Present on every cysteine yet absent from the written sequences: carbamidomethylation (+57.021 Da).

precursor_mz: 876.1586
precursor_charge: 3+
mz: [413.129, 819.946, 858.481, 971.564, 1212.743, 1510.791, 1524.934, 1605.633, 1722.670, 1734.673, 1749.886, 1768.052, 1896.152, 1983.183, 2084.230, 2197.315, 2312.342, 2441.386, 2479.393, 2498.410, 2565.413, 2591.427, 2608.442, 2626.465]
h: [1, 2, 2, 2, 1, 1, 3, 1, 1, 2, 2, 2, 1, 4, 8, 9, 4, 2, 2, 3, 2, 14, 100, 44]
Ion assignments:
m/z 858.48: y8
m/z 971.56: y9
m/z 1212.74: y11
m/z 1524.93: y14
m/z 1768.05: y16
m/z 1896.15: y17
m/z 1983.18: y18
m/z 2084.23: y19
m/z 2197.32: y20
m/z 2312.34: y21
m/z 2441.39: y22
m/z 2498.41: y23
m/z 2479.39: b23
m/z 413.13: b4-NH3
m/z 1510.79: b14-NH3
m/z 819.95: b15-NH3²⁺
m/z 2626.47: precursor
Leading candidate: QGEDITSKKDRGVLKIVKRVGNGE - 99%
Modified residues: none
Formula: C111H196N36O37
Calculated mass: 2625.4562 Da
Mass error: -0.9 ppm
Explained intensity: 44%
Cleavages seen: 13 of 23
Protein: Peptidyl-prolyl cis-trans isomerase FKBP5 (FKBP5, Q13451)
Protein positions: 21-44
Organism: Homo sapiens
Measured neutral mass: 2625.454 Da
Order taken from the database: K9-D10, R11-V13, L14-K15, V17-G23

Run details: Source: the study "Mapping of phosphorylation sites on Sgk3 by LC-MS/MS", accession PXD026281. Derived from Homo sapiens. Digestion of the proteins employed Glu-C. Acquisition instrument: Q Exactive. Processing: isotope clusters collapsed and converted to charge 1; other peaks left as measured.